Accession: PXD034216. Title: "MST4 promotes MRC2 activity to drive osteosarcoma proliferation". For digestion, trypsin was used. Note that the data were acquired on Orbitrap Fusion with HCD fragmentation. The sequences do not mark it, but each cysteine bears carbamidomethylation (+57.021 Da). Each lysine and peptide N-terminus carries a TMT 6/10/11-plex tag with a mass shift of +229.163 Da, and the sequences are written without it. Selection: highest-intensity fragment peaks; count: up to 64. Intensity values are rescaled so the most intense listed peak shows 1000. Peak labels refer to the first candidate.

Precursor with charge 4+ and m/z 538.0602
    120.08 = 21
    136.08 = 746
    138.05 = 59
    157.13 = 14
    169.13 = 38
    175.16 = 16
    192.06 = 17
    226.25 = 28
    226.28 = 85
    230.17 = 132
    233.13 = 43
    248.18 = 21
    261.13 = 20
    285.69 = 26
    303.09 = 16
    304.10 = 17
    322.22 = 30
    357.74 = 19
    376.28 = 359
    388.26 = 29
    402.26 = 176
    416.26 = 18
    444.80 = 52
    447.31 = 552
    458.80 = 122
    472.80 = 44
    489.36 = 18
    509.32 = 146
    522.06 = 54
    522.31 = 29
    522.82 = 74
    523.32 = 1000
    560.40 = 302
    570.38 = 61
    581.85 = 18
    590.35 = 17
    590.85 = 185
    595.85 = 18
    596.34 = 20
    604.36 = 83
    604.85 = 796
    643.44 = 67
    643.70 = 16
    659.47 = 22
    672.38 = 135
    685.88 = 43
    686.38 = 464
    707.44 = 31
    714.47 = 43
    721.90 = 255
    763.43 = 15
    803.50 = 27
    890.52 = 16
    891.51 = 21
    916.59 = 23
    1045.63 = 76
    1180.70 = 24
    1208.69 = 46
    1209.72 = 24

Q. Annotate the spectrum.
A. b(5)++ = 523.32 | b(6)++ = 604.85 | imm(Y) = 136.08 | y(2)+ = 447.31 | b(7)++ = 686.38 | y(1)+ = 376.28 | y(3)+ = 560.40 | b(8)++ = 721.90 | b(3)++ = 402.26 | intact tag = 230.17 | b(4)++ = 458.80 | b(5)+ = 1045.63 | y(4)-CH4SO+ = 643.44 | parent-CH4SO++++ = 522.06 | b(6)+ = 1208.69 | y(5)-CH4SO+ = 714.47 | internal-M(ox)L-CO = 233.13 | y(4)+ = 707.44 | parent-CH4SO++++ isotope = 522.31 | b(3)+ = 803.50 | a(6)+ = 1180.70 | b(4)+ = 916.59 | internal-M(ox)L = 261.13 | b(6)-NH3++ = 596.34

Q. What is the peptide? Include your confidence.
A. KSEIEYYAM(ox)LAK (99%)